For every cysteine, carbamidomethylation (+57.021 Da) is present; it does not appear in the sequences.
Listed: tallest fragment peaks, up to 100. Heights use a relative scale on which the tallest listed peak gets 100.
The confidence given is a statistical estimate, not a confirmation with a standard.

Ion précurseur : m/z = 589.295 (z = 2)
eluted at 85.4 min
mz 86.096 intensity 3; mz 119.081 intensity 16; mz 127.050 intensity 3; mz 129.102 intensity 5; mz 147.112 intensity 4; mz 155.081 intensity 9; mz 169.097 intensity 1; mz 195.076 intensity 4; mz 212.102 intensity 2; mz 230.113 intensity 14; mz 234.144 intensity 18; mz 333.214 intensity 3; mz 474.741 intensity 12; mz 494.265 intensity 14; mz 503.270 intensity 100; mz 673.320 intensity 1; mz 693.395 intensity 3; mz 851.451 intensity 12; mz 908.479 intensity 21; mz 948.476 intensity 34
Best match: GDPGGTFNVVSK
Probability: 99%
PTMs: none
Calculated mass: 1176.5775 Da
Intensity explained: 69%
Protein: Metal-pseudopaline receptor CntO (PP_3155, Q88I46)
Fragment ions:
- 129.102: y1-18
- 147.112: y1
- 155.081: PG internal
- 212.102: PGG internal
- 234.144: y2
- 333.214: y3
- 494.265: y10-18^2+
- 503.270: y10^2+
- 693.395: y6
- 851.451: y8
- 908.479: y9

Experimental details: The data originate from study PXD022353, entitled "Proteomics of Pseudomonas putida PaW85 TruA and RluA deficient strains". The biological source of the sample is Pseudomonas putida KT2440. Sample conditions: strain: PaW85 (KT2440 isogenic); material: whole cells; genotype: wild type; medium: M9 glucose + casamino acids; time: mid-log phase. Proteins were cut into peptides with trypsin. Acquired on LTQ Orbitrap XL.